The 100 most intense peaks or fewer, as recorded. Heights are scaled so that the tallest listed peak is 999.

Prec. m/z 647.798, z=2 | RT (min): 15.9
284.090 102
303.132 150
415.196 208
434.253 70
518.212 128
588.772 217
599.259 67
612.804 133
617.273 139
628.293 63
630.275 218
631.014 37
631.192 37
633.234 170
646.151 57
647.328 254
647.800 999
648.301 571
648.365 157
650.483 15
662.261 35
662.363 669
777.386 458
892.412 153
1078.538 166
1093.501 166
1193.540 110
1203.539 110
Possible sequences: {"TTEADDPFKDR": 0.90}
Modified residues: none
Formula: C54H83N15O22
Calculated monoisotopic mass: 1293.5837 Da
Intensity explained: 58%
Bonds covered: 4 of 10
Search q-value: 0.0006
Measured neutral mass: 1293.581 Da
Order taken from the database: T2-A4, P7-R11
Fragment assignments: 647.800 precursor²⁺; 662.363 y5; 648.301 precursor²⁺ iso1; 777.386 y6; 633.234 b6; 892.412 y7; 518.212 b5; 1193.540 y10

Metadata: The protease used was trypsin. The instrument used was Q Exactive.